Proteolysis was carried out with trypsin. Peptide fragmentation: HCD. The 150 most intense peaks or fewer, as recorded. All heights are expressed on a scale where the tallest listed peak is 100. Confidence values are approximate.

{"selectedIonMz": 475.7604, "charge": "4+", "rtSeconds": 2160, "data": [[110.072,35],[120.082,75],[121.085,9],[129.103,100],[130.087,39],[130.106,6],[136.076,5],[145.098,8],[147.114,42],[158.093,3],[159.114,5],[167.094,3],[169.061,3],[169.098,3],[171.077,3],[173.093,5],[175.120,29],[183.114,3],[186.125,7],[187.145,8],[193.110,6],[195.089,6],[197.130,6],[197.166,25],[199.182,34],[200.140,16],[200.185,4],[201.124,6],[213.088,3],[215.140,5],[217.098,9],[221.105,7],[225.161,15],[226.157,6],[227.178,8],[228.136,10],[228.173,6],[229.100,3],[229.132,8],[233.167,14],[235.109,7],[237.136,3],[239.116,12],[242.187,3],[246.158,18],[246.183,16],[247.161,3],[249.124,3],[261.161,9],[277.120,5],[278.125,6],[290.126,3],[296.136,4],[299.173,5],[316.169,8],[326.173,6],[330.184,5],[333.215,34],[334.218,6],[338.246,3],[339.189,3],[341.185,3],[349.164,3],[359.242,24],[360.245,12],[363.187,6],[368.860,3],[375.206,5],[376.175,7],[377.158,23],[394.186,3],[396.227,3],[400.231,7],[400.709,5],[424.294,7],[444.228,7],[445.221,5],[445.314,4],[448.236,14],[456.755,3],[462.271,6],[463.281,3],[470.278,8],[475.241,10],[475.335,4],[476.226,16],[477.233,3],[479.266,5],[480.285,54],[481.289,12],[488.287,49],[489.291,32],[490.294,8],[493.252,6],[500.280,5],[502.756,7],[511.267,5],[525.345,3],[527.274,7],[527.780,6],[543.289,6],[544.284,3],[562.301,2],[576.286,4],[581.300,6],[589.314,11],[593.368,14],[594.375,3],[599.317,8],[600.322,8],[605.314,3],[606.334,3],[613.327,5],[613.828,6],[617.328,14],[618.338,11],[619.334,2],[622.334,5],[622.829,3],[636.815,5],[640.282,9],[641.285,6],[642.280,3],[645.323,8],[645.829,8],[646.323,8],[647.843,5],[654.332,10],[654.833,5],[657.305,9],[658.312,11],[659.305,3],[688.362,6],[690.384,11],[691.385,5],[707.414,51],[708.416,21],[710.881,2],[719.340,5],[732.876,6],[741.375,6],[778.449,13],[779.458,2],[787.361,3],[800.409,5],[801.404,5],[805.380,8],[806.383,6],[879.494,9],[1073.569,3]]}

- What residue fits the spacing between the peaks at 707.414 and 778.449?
  With a residue mass of 71.037, alanine (A) matches the gap of 71.035.

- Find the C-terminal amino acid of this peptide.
  K = lysine.

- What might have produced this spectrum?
  * KLLSM[Oxidation]HTGHTANIFSVK	0.99

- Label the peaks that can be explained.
  110.072 imm(H), 120.082 imm(F), 121.085 imm(F) iso1, 129.103 y1-H2O, 130.087 y1-NH3, 130.106 y1-H2O iso1, 147.114 y1, 225.161 b2-NH3, 228.173 y2-H2O, 242.187 b2, 246.183 y2, 278.125 internal HTG-H2O, 296.136 internal HTG, 299.173 internal ANI, 333.215 y3, 334.218 y3 iso1, 338.246 b3-NH3, 341.185 b9^3+, 375.206 internal NIF, 424.294 b4-H2O, 462.271 y4-H2O, 480.285 y4, 481.289 y4 iso1, 502.756 b9-NH3^2+, 511.267 b9^2+, 525.345 b5-CH4SO, 593.368 y5, 594.375 y5 iso1, 645.323 b12-H2O^2+, 645.829 b12-H2O^2+ iso1, 654.332 b12^2+, 654.833 b12^2+ iso1, 690.384 y6-NH3, 691.385 y6-NH3 iso1, 707.414 y6, 708.416 y6 iso1, 710.881 b13^2+, 778.449 y7, 779.458 y7 iso1, 879.494 y8, 1073.569 y10

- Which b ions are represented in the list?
  b2, b9, b12 and b13.

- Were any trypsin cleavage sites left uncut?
  missed=1; after K1.

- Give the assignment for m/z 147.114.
  For m/z 147.114, the assignment is y1: the last residue (K), charge 1+.